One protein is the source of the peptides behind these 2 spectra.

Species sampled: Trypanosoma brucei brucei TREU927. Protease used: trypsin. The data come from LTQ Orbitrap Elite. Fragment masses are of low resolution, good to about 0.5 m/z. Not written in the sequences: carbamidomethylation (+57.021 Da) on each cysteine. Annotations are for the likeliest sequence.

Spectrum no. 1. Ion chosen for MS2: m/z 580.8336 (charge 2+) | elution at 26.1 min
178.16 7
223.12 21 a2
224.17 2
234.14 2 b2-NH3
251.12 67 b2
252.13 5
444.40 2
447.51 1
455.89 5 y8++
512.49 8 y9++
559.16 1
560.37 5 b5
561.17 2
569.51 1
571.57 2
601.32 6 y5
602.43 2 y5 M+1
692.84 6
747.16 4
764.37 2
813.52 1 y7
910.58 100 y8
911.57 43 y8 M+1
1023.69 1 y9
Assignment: HLPVLPMTPR
ID confidence: 99%

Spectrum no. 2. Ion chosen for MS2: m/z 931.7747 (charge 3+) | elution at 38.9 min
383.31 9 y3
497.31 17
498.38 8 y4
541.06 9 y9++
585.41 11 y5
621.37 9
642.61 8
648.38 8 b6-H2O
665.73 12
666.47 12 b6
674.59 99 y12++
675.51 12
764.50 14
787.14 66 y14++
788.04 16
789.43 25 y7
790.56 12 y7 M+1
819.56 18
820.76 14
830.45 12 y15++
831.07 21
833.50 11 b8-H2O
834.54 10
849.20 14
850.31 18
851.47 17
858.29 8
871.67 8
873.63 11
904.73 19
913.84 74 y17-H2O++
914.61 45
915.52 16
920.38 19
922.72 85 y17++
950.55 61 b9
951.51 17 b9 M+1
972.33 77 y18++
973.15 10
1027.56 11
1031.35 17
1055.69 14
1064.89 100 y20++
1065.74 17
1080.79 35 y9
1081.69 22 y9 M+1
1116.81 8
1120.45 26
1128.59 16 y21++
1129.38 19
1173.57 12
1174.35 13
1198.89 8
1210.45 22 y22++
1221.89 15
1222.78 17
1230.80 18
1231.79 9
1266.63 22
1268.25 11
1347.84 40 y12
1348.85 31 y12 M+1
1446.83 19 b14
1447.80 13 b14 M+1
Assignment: TGTDYQGQVPSSPQPGLYQGFSDVHK
ID confidence: 99%

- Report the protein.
  Uncharacterized protein (Tb11.01.0500, Q384L5).

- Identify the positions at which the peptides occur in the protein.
  TGTDYQGQVPSSPQPGLYQGFSDVHK (68-93), HLPVLPMTPR (107-116).

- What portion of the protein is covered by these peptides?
  Covered: 36 of 185 residues = 19%.